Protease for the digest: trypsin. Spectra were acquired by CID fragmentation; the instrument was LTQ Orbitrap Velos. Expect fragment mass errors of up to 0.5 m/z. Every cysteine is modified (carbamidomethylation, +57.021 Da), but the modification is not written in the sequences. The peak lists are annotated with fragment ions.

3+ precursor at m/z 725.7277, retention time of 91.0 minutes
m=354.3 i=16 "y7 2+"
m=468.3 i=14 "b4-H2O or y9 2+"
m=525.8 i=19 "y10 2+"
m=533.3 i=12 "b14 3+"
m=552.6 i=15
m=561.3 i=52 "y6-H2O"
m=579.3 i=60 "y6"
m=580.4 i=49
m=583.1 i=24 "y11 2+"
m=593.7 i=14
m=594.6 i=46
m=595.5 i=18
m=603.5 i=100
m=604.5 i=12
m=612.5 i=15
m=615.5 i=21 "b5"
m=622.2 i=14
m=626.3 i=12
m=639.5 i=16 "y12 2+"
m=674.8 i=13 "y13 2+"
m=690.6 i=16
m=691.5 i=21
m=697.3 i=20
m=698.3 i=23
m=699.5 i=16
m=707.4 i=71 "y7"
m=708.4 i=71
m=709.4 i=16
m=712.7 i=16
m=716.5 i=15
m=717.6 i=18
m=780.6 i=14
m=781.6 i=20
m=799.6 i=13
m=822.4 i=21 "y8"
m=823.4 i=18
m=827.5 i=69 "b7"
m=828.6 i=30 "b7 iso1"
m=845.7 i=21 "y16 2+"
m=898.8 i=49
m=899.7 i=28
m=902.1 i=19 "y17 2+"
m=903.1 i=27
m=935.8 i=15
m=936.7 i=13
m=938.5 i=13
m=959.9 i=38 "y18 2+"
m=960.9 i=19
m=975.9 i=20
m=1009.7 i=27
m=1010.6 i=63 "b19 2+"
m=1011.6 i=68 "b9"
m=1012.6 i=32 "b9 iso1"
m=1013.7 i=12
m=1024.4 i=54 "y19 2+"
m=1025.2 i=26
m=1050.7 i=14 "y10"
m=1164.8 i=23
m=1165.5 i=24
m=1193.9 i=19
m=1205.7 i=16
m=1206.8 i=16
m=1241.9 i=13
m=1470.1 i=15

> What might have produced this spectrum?
KEDLEIVAINDLDKPAALAH
Posterior probability: 99%